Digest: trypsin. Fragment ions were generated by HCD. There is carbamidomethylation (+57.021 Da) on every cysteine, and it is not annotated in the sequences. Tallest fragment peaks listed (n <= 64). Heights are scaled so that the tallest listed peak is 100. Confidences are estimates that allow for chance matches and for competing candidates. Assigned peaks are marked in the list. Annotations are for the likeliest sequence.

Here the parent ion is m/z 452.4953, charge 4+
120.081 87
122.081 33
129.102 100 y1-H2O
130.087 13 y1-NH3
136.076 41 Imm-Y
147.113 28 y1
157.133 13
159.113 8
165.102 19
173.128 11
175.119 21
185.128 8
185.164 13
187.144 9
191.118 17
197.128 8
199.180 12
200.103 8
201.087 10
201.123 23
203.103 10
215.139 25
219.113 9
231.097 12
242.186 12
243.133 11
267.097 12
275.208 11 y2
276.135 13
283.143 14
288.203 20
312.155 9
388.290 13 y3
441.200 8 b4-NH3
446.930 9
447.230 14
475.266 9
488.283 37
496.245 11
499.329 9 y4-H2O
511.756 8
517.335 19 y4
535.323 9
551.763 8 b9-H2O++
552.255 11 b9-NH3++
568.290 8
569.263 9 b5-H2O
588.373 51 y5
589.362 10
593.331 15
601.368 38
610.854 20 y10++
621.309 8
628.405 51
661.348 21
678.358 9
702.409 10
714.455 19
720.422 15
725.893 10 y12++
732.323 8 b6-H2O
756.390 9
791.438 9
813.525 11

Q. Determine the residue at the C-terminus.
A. K (lysine).

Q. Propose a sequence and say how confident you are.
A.
1) QDITEYKNQVAELKK (confident, 99%)

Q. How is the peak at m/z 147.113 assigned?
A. The annotation at m/z 147.113 is y1, which stands for the last residue (K), charge 1+.

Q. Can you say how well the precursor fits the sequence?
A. Against the calculated m/z of 452.4954, the error is -0.1 ppm.